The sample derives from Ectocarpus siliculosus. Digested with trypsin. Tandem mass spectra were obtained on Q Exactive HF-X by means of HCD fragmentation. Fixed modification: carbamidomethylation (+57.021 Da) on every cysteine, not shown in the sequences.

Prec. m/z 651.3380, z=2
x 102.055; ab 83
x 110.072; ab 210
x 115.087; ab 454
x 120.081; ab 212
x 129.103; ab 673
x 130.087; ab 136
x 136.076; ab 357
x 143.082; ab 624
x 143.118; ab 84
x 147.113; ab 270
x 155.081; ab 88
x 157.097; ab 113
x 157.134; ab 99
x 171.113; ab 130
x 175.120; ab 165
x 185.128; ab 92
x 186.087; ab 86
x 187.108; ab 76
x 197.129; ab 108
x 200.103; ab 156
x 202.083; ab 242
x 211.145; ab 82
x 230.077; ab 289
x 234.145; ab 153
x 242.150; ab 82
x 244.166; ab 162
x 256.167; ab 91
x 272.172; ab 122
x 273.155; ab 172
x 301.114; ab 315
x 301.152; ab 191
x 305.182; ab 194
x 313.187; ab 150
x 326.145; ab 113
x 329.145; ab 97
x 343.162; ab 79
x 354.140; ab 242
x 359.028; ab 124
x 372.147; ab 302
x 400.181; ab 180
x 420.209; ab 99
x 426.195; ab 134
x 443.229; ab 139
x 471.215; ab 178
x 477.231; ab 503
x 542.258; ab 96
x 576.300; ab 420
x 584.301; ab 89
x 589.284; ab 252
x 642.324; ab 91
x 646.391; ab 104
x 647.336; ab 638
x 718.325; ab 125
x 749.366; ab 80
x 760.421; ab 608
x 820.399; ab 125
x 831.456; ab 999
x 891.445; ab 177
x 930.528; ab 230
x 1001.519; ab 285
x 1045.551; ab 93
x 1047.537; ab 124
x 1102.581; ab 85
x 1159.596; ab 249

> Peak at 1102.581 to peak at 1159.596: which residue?
The distance between the peaks is 57.015, which fits the residue mass of glycine (G), 57.021.

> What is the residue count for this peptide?
A total of 15 residues.

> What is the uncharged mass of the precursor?
In daltons, 1300.661, from (m/z − 1.00728) × 2.

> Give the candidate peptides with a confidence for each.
{"AAGGDVALAVGDASK": 0.99}

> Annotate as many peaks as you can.
115.087 a_2; 129.103 y_1-H2O; 130.087 y_1-NH3; 143.082 b_2; 143.118 internal VA-CO; 147.113 y_1; 157.097 internal VG; 157.134 internal AL-CO; 171.113 internal VA; 185.128 internal AL; 186.087 internal AGG; 200.103 b_3; 230.077 internal GGD; 234.145 y_2; 256.167 internal ALA; 301.114 internal AGGD; 305.182 y_3; 329.145 internal GGDV; 343.162 internal GDVA; 354.140 b_5-H2O; 372.147 b_5; 420.209 y_4; 471.215 b_6; 477.231 y_5; 542.258 b_7; 576.300 y_6; 647.336 y_7; 760.421 y_8; 831.456 y_9; 930.528 y_10; 1045.551 y_11; 1102.581 y_12; 1159.596 y_13

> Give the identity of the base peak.
That's y_9 at m/z 831.456, in other words the last 9 residues (ALAVGDASK), charge 1+.

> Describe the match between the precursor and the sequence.
theoretical_mz=651.3384; error=-0.7 ppm.

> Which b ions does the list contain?
b2, b3, b5, b6 and b7.